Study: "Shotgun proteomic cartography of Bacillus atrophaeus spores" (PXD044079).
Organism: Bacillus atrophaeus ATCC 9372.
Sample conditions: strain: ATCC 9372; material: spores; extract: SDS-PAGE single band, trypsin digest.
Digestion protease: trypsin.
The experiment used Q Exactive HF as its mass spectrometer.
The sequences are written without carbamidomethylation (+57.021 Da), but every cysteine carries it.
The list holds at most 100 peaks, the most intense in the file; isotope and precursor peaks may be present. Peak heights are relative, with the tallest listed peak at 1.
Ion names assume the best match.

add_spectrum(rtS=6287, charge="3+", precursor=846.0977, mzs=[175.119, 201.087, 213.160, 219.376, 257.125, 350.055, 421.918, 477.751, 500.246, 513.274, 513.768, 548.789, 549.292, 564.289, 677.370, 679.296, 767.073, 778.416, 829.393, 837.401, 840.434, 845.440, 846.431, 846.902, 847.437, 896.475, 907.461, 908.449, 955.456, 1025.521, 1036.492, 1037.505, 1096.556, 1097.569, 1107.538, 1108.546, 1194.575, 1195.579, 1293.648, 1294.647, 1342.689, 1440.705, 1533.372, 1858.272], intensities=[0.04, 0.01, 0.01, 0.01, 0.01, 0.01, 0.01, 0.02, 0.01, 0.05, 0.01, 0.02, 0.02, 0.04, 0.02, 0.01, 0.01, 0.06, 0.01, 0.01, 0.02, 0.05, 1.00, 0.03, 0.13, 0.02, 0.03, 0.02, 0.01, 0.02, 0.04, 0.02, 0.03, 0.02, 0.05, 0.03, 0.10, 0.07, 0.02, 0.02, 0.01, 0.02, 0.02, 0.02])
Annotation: y1 (175.12), y4 (564.29), y5 (677.37), y6 (778.42), y7 (907.46), y8 (1036.49), y9 (1107.54), y10 (1194.58), y11 (1293.65), y12 (1440.71), b2 (201.09), b10²⁺ (477.75), b11 (1025.52), b11²⁺ (513.27), b12 (1096.56), b12²⁺ (548.79), b14 (1342.69), parent-NH3³⁺ (840.43), int. AAGG (257.13), b12²⁺ isotope (549.29), y9 isotope (1108.55), y10 isotope (1195.58), y11 isotope (1294.65)
Best match: AEQLKQAAGGAAFVSAEETLNQFR [almost certain, 99%]
Mods: none | Formula: C110H174N32O37 | Observed mass: 2535.271 Da